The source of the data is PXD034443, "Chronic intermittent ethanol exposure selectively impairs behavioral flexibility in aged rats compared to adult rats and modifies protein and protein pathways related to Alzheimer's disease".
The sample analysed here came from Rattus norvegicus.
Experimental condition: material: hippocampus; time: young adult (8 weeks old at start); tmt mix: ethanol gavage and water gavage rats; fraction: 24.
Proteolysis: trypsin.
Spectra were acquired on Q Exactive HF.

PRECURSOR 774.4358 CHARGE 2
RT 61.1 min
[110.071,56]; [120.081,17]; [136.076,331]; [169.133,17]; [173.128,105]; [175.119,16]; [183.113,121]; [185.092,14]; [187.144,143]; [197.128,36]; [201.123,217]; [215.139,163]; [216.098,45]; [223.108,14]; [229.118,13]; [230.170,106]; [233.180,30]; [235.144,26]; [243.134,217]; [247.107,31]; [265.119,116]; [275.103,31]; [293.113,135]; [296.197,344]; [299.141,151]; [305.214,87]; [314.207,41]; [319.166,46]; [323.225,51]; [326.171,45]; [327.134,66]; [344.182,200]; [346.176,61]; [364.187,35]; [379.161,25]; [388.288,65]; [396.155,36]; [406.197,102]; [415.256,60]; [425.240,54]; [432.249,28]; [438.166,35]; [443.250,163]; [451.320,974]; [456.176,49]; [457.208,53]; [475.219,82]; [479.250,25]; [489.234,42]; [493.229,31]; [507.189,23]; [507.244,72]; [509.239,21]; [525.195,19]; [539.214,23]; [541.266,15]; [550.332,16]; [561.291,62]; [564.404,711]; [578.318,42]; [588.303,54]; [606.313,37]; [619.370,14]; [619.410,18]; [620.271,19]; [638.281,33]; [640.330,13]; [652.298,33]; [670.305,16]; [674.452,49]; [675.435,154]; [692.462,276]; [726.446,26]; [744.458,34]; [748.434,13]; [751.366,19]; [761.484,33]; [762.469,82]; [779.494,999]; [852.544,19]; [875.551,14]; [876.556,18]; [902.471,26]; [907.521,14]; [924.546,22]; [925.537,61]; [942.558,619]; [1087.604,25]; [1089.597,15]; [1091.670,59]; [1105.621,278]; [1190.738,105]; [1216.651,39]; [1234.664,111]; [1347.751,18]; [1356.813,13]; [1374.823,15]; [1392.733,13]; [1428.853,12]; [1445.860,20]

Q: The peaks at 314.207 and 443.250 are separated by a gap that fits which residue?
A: The difference is 129.043, which corresponds to glutamate (E), residue mass 129.043.

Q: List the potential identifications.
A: VTIEYYSQLK(tmtpro)
Estimated confidence: 99%

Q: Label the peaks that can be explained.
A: {"136.08": "Y immonium", "173.13": "a2", "183.11": "b2-18", "187.14": "internal TI-28", "197.13": "internal TI-18", "201.12": "b2", "215.14": "internal TI", "216.10": "internal SQ", "243.13": "internal IE", "265.12": "internal EY-28", "275.10": "internal EY-18", "293.11": "internal EY", "296.20": "b3-18", "299.14": "internal YY-28", "305.21": "intact tag", "314.21": "b3", "326.17": "internal TIE-18", "327.13": "internal YY", "344.18": "internal TIE", "379.16": "internal YSQ", "406.20": "internal IEY", "415.26": "a4", "425.24": "b4-18", "438.17": "internal EYY-18", "443.25": "b4", "451.32": "y1", "456.18": "internal EYY", "507.24": "internal TIEY", "564.40": "y2", "578.32": "a5", "588.30": "b5-18", "606.31": "b5", "674.45": "y3-18", "675.44": "y3-17", "692.46": "y3", "751.37": "b6-18", "761.48": "y4-18", "762.47": "y4-17", "779.49": "y4", "924.55": "y5-18", "925.54": "y5-17", "942.56": "y5", "1087.60": "y6-18", "1105.62": "y6", "1216.65": "y7-18", "1234.66": "y7", "1347.75": "y8"}